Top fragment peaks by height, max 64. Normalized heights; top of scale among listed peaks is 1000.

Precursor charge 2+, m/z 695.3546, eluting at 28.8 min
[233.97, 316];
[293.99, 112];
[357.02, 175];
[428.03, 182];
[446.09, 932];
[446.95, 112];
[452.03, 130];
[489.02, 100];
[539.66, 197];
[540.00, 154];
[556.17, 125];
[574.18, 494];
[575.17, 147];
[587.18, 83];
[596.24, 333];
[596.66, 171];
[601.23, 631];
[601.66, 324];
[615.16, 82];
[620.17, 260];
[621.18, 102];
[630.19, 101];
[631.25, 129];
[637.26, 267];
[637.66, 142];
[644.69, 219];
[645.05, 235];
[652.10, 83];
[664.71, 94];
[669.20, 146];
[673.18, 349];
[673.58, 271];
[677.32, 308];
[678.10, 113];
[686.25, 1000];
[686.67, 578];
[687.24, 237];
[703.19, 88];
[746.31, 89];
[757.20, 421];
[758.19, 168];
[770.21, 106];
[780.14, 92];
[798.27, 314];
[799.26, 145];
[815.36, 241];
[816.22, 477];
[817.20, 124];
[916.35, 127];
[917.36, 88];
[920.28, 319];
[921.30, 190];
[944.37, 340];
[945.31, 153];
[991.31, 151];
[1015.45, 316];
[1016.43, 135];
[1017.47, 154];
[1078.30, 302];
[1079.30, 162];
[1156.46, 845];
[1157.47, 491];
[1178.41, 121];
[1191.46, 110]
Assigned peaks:
| m/z | ion |
|---|---|
| 233.97 | y(2) |
| 574.18 | y(5) |
| 687.24 | y(6) |
| 815.36 | y(7) |
| 944.37 | y(8) |
| 1015.45 | y(9) |
| 601.23 | y(10) 2+ |
| 575.17 | b(5) |
| 703.19 | b(6) |
| 816.22 | b(7) |
| 1156.46 | b(10) |
| 556.17 | y(5)-H2O |
| 357.02 | b(3)-H2O |
| 428.03 | b(4)-H2O |
| 916.35 | a(8) |
| 446.09 | y(4) or b(4) |
| 798.27 | b(7)-H2O or y(7)-NH3 |
| 686.25 | p-H2O 2+ |
| 817.20 | b(7) isotope |
| 945.31 | y(8) isotope |
| 1016.43 | y(9) isotope |
| 1157.47 | b(10) isotope |
Call: STWAEQIKPDSK [99%]
PTMs: none; Error: +0.8 ppm; Intensity explained: 50%; Bonds covered: 7 of 11; Peptide ends: one end was not made by the enzyme

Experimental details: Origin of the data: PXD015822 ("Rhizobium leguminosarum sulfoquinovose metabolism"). This one is from Rhizobium cf. leguminosarum. Digestion enzyme: trypsin. Acquisition details: instrument LTQ Orbitrap Elite, fragmentation CID. Fragment tolerance: 0.5 m/z.